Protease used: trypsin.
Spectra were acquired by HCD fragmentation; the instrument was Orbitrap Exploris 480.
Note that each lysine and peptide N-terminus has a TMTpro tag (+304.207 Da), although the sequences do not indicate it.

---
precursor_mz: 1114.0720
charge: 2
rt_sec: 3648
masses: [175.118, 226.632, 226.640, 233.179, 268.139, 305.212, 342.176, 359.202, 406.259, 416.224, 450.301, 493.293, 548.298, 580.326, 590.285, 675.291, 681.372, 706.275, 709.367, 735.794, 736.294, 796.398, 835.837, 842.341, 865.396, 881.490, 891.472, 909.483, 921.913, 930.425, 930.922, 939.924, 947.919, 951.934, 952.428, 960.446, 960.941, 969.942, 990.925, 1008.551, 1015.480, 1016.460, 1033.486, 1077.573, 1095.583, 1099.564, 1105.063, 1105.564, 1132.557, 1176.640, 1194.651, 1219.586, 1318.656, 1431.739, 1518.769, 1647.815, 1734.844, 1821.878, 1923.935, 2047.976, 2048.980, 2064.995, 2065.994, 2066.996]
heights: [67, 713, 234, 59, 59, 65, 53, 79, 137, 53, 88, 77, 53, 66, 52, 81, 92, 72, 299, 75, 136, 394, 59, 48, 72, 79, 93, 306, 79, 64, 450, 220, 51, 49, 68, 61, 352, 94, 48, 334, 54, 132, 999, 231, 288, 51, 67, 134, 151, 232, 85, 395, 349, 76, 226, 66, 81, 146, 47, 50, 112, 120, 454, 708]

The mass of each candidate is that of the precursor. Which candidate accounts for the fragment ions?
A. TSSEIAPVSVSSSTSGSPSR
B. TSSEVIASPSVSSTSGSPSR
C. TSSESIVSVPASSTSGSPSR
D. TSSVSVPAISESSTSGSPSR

The answer is C.

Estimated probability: 99%
Matched peaks: y1 (175.118) | tag ion (305.212) | y3-NH3 (342.176) | y3 (359.202) | b1 (406.259) | b2 (493.293) | b3 (580.326) | y6 (590.285) | a4 (681.372) | b4 (709.367) | b5 (796.398) | y9 (865.396) | a6 (881.490) | b6-H2O (891.472) | b6 (909.483) | b7 (1008.551) | y11-H2O (1015.480) | y11-NH3 (1016.460) | y11 (1033.486) | b8-H2O (1077.573) | b8 (1095.583) | parent-H2O(2+) (1105.063) | parent-NH3(2+) (1105.564) | y12 (1132.557) | b9-H2O (1176.640) | b9 (1194.651) | y13 (1219.586) | y14 (1318.656) | y15 (1431.739) | y16 (1518.769) | y17 (1647.815) | y18 (1734.844) | y19 (1821.878)